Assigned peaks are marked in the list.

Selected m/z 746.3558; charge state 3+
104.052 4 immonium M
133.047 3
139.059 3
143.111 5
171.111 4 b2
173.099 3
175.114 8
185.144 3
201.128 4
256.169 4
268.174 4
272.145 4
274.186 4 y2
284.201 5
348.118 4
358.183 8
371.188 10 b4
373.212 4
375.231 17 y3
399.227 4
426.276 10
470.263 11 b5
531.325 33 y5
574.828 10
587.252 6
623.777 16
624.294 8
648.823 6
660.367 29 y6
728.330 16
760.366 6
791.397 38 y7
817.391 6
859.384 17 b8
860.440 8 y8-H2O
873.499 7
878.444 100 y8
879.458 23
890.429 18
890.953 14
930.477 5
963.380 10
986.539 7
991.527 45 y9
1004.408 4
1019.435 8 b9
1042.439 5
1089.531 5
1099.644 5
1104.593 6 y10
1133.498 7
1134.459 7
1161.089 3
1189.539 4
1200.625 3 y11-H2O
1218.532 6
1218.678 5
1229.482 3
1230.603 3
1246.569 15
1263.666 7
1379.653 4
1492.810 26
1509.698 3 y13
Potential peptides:
1. AVAEVEEMC[Carbamidomethyl]NILSMEGVTVR 99%
Mods: carbamidomethylation on C9; Chemical formula: C92H157N25O33S3; Matched intensity: 50%; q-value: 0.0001; Precursor neutral mass: 2236.046 Da

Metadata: Cleaved with trypsin.